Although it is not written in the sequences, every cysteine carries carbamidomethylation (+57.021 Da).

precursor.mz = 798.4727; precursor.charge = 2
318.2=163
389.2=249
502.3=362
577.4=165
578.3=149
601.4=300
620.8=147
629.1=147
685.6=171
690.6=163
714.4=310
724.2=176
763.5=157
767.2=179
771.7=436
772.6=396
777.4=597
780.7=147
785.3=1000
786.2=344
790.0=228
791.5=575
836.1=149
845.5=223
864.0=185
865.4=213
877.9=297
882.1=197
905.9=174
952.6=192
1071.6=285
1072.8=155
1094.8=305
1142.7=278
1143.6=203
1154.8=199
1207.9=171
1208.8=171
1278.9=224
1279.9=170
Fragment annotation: y3 +NGK = 318.2; y4 +A = 389.2; y5 +L = 502.3; y6 +V = 601.4; y7 +I = 714.4; y10 +DEI = 1071.6; y11 +A = 1142.7; y13²⁺ +NI = 685.6; b10 = 1094.8; b11 +L = 1207.9; b12 +A = 1278.9; b8-NH3 = 865.4; y10 isotope = 1072.8; y11 isotope = 1143.6; b12 isotope = 1279.9
Likeliest peptide: ILNIADEIIVLANGK 99%
Modifications: none
Calculated mass: 1594.9294 Da
Precursor mass error: +0.9 ppm
Cleavages seen: 8 of 14
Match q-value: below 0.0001
Measured neutral mass: 1594.931 Da

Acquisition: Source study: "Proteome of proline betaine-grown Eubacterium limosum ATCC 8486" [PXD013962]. Taxonomy: Eubacterium limosum. Sample conditions: strain: ATCC 8486; material: cells; medium: defined medium with 50 mM proline betaine; treatment: growth substrate proline betaine. Proteins were subjected to digestion with trypsin. Mass spectrometer used: Orbitrap Fusion. Low-resolution MS/MS; allow 0.5 m/z on fragment masses.